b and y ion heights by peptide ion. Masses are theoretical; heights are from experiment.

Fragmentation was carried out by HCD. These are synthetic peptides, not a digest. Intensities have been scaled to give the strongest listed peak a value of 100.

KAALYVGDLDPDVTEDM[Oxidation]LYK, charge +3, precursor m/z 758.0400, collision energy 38
147.113 80 y1
200.139 12 b2
271.176 29 b3
310.176 53 y2
384.261 56 b4
423.260 29 y3
547.324 100 b5
570.296 32 y4
613.784 15 y10²⁺
646.392 67 b6
685.323 35 y5
814.365 39 y6
818.441 81 b8
915.413 81 y7
931.525 14 b9
1014.481 24 y8
1046.552 63 b10
1129.508 22 y9
1226.561 15 y10
1258.631 23 b12

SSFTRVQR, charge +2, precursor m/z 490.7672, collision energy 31
175.071 41 b2
175.119 100 y1
279.677 9 y4²⁺
303.178 12 y2
330.201 11 y5²⁺
402.246 35 y3
403.735 16 y6²⁺
447.251 14 y7²⁺
579.289 17 b5
678.357 16 b6
806.416 63 b7

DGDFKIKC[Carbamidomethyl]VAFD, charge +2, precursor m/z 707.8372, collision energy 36
134.045 5 y1
173.056 32 b2
281.113 66 y2
288.083 100 b3
352.150 4 y3
402.716 2 b7²⁺
435.151 31 b4
482.731 22 b8²⁺
490.765 2 y8²⁺
532.266 8 b9²⁺
563.246 20 b5
564.299 1 y9²⁺
567.784 6 b10²⁺
676.330 46 b6
739.344 11 y6
804.425 7 b7
852.428 6 y7
964.456 7 b8
980.523 5 y8
1063.524 4 b9
1134.561 7 b10